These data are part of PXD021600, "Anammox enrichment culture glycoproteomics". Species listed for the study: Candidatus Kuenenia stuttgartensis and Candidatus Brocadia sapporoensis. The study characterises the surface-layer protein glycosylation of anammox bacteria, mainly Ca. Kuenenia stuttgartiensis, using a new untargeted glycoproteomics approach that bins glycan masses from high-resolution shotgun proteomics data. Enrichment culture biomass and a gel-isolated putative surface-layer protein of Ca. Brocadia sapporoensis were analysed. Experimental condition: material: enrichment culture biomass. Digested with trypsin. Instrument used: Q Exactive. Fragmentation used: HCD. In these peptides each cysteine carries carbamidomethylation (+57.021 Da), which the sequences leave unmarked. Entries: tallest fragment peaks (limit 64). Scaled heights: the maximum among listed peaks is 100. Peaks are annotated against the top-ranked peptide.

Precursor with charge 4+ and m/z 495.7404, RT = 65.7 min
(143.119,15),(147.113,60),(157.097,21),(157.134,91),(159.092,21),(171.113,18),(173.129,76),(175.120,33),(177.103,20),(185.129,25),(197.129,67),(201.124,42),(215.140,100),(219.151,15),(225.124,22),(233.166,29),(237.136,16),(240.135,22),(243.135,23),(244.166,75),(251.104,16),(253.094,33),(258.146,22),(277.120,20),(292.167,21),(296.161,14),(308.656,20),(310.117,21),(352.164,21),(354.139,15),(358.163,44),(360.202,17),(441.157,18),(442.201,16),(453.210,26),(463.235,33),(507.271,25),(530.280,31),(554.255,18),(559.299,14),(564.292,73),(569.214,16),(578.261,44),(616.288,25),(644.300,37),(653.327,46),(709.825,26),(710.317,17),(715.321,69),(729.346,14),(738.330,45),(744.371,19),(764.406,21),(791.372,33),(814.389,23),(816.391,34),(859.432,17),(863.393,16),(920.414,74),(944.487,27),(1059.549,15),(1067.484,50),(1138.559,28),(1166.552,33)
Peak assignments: 715.321 y6, 147.113 y1, 578.261 y5, 358.163 y6^2, 644.300 b6, 1166.552 b10, 463.235 y4, 1138.559 a10, 814.389 y7, 258.146 y2-NH3, 157.097 b2
Call: VGSDREVFEFVHDGMQK
Conf.: 90%
Runners-up: none found
PTMs: none | Formula: C86H130N24O28S | Monoisotopic mass: 1978.9207 Da | Mass error: +5.9 ppm | Explained intensity: 20% | Bond coverage: 7 of 16 | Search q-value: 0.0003 | Protein: 3-hydroxy-5-phosphonooxypentane-2,4-dione thiolase (fba, Q1Q2R8) | Taxon: Kuenenia stuttgartiensis | Precursor neutral mass: 1978.932 Da | Stretches of unproven order: V1-G2, S3-E6, V7-F10, G14-Q16